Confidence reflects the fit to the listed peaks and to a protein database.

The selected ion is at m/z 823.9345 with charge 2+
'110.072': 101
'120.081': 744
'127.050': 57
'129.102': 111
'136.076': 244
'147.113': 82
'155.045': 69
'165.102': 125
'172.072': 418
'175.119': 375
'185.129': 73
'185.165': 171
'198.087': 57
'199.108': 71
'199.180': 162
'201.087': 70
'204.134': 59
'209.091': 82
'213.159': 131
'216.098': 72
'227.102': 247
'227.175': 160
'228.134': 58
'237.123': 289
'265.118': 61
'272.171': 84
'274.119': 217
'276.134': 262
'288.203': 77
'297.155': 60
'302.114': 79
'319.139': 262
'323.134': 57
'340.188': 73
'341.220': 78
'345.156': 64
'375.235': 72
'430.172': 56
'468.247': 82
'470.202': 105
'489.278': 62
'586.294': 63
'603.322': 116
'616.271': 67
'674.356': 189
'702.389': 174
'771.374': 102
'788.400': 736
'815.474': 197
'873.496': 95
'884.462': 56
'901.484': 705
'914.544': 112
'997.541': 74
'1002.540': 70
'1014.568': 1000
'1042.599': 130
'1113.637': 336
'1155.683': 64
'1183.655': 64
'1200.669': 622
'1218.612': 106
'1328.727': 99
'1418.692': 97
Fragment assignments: 1014.568: y9, 120.081: imm(F), 788.400: y7, 901.484: y8, 1200.669: y11, 172.072: b2, 175.119: y1, 1113.637: y10, 276.134: int FQ, 319.139: b3, 674.356: y6, 185.165: int VL-CO, 199.180: int LI-CO, 227.175: int LI, 213.159: int VL, 603.322: y5, 771.374: y7-NH3, 1328.727: y12, 302.114: b3-NH3, 341.220: int LIN, 288.203: y2, 997.541: y9-NH3, 216.098: int QS, 375.235: y3, 155.045: b2-NH3, 616.271: b6-NH3, 586.294: y5-NH3, 489.278: y4, 228.134: int IN, 198.087: int QS-H2O, 430.172: b4-NH3, 884.462: y8-NH3
Match: GNFQSVLINANNSLR (99%)
PTMs: none
Formula: C70H115N23O23
Backbone bonds with an ion: 13 of 14
Neutral mass: 1645.854 Da

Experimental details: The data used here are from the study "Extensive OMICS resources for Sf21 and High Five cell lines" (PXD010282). Species listed for the study: Spodoptera frugiperda and Trichoplusia ni. Experimental condition: strain: Sf21; material: cells; extract: tryptic peptides, high pH reversed-phase prefractionated; method: MaxQuant Andromeda peak list, HCD FTMS. Digestion: trypsin. The peak lists were processed by MaxQuant, which moves fragments of known charge to their 1+ m/z.